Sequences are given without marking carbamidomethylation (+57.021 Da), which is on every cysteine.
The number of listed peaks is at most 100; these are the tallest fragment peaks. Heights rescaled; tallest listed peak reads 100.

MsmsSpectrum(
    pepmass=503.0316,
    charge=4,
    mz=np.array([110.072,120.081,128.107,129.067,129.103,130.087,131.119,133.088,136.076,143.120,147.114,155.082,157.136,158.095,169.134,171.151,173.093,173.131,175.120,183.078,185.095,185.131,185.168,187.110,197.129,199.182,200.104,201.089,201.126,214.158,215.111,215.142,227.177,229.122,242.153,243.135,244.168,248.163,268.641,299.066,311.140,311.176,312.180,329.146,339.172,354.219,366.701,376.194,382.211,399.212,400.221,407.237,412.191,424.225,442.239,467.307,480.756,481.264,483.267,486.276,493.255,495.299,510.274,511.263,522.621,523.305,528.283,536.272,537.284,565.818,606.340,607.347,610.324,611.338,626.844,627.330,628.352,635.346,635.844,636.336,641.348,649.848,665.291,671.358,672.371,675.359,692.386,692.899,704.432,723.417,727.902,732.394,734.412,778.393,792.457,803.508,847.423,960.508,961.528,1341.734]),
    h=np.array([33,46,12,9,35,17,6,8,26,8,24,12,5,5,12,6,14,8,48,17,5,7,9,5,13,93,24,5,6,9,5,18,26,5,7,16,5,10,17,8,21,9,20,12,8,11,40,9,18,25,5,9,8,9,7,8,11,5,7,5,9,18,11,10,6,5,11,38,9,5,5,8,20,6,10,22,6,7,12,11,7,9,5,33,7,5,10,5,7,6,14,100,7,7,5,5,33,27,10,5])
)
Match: LLEAQIAT(-18.01)GGIIDPVHSHR (0.85); or none of these (0.15)
PTMs: dehydration on T8
Monoisotopic mass: 2008.0854 Da
Precursor mass error: +5.9 ppm
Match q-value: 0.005
Observed mass: 2008.097 Da
Residues the ladder does not order: E3-Q5, T8-I11
Peak labels:
mz,ion
110.07,H immonium
155.08,AT(-18.01) internal
157.14,IA-CO internal
158.10,y1-NH3
169.13,PV-CO internal
173.09,EA-CO internal
175.12,y1
183.08,EA-H2O internal
185.13,IA internal
197.13,PV internal
199.18,a2
200.10,AQ internal
201.09,EA internal
214.16,QI-CO internal
215.14,LE-CO internal
227.18,b2
242.15,QI internal
243.14,LE internal
268.64,y4++
311.14,EAQ-H2O internal
312.18,y2
329.15,EAQ internal
366.70,y6++
399.21,y3
424.23,y12+++
480.76,y8++
536.27,y4
627.33,y12-NH3++
635.35,y5
635.84,y12++
671.36,y13++
727.90,y14++
732.39,y6
847.42,y7
960.51,y8

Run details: The sample comes from Homo sapiens. Sample conditions: material: integrin adhesion complexes from keratinocytes; time: 72 h culture; extract: DTBP-crosslinked integrin adhesion complex isolation, in-gel trypsin digestion. The protease here was trypsin. For these measurements the instrument was Q Exactive HF.